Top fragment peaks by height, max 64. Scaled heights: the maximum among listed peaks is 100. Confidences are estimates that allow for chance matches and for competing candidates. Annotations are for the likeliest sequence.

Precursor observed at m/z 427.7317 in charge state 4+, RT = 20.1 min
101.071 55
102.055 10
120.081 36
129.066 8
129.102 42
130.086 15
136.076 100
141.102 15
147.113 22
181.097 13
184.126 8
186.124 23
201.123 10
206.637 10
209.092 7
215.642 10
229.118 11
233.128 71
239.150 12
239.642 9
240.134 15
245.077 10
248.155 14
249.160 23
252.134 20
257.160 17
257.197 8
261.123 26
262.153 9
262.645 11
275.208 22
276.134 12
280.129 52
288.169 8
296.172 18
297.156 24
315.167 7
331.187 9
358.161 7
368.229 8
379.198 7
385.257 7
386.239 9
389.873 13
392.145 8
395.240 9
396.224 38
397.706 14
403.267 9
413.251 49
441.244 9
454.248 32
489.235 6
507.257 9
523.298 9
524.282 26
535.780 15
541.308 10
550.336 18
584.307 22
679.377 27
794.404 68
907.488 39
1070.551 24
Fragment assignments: [(147.113, "y1 +K"), (275.208, "y2 +K"), (403.267, "y3 +Q"), (550.336, "y4 +F"), (679.377, "y5 +E"), (794.404, "y6 +D"), (397.706, "y6 2+"), (907.488, "y7 +L"), (454.248, "y7 2+"), (1070.551, "y8 +Y"), (535.780, "y8 2+"), (584.307, "y9 2+ +P"), (389.873, "y9 3+"), (413.251, "b3 +QK[Carbamidomethyl]V"), (541.308, "b4 +Q"), (129.102, "y1-H2O"), (130.086, "y1-NH3"), (257.197, "y2-H2O"), (386.239, "y3-NH3"), (331.187, "y5-H2O 2+"), (296.172, "b2-H2O"), (297.156, "b2-NH3"), (395.240, "b3-H2O"), (396.224, "b3-NH3"), (523.298, "b4-H2O"), (524.282, "b4-NH3"), (262.153, "b4-H2O 2+"), (262.645, "b4-NH3 2+"), (101.071, "a1"), (385.257, "a3"), (201.123, "internal-LD-CO"), (229.118, "internal-LD"), (233.128, "internal-PY-CO"), (245.077, "internal-DE"), (257.160, "internal-QK"), (261.123, "internal-PY"), (276.134, "internal-FQ"), (358.161, "internal-LDE"), (392.145, "internal-DEF"), (489.235, "internal-PYLD"), (102.055, "immonium E"), (120.081, "immonium F"), (136.076, "immonium Y")]
Peptide: QK[Carbamidomethyl]VQPYLDEFQKK
Confidence in the match: low
Alternative assignments: [Carbamidomethyl]-QKVQPYLDEFQKK - very low
Too few site-determining ions to place the modification firmly.
Precursor neutral mass: 1706.898 Da

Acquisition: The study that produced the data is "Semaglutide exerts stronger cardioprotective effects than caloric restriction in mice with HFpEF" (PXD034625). Organism: Mus musculus. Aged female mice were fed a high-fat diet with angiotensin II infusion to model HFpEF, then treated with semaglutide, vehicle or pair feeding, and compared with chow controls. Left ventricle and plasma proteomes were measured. Proteins from plasma digested with trypsin, peptides fractionated offline (Dionex Ultimate 3000), separated by Easy-nLC 1200 and measured on Orbitrap Exploris 480 or Q Exactive HF; DDA library runs, DIA for samples. Conditions of this sample: material: blood plasma. The proteins underwent trypsin digestion. Fragmentation was done with HCD.